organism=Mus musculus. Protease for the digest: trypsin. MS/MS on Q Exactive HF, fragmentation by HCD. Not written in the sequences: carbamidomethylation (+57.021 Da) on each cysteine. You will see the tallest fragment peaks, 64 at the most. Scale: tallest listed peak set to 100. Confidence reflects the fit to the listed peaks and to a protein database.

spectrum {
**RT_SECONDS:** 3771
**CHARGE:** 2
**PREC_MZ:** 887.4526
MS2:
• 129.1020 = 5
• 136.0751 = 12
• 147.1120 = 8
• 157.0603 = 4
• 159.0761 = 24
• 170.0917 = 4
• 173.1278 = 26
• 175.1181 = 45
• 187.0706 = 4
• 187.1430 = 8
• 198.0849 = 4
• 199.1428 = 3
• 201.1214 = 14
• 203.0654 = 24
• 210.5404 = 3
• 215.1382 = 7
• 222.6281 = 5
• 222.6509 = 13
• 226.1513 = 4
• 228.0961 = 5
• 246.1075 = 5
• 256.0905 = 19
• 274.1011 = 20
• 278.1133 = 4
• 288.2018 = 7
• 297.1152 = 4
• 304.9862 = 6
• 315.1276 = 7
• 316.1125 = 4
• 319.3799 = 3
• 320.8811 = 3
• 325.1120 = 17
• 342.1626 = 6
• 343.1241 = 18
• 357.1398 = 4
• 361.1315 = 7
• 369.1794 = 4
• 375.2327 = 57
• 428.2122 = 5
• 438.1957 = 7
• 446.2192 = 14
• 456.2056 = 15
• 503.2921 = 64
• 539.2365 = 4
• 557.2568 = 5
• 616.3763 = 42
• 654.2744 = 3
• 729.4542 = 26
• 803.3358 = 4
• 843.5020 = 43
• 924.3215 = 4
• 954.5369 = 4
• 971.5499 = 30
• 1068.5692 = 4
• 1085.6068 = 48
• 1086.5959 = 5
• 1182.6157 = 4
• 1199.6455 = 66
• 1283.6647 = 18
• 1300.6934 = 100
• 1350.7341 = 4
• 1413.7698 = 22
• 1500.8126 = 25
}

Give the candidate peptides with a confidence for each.
SN[+0.9840]ASLTNNQNLIQSLR (confidence 0.98)

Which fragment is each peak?
- AS internal, 159.0761
- SL-CO internal, 173.1278
- y1+, 175.1181
- N[+0.9840]A internal, 187.0706
- LT-CO internal, 187.1430
- SL internal, 201.1214
- b2+, 203.0654
- LT internal, 215.1382
- a3+, 246.1075
- b3-H2O+, 256.0905
- b3+, 274.1011
- y2+, 288.2018
- b4-H2O+, 343.1241
- b4+, 361.1315
- y3+, 375.2327
- b5-H2O+, 456.2056
- y4+, 503.2921
- b6-H2O+, 557.2568
- y5+, 616.3763
- y6+, 729.4542
- y7+, 843.5020
- y8-NH3+, 954.5369
- y8+, 971.5499
- y9-NH3+, 1068.5692
- y9+, 1085.6068
- y10-NH3+, 1182.6157
- y10+, 1199.6455
- y11-NH3+, 1283.6647
- y11+, 1300.6934
- y12+, 1413.7698
- y13+, 1500.8126

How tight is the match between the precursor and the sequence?
The theoretical m/z is 887.4581, which gives an error of -6.2 ppm.

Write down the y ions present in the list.
y1, y2, y3, y4, y5, y6, y7, y8, y9, y10, y11, y12 and y13.

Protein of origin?
Nucleoprotein TPR (Tpr, F6ZDS4), residues 1459 to 1474.

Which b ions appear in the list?
b2, b3 and b4.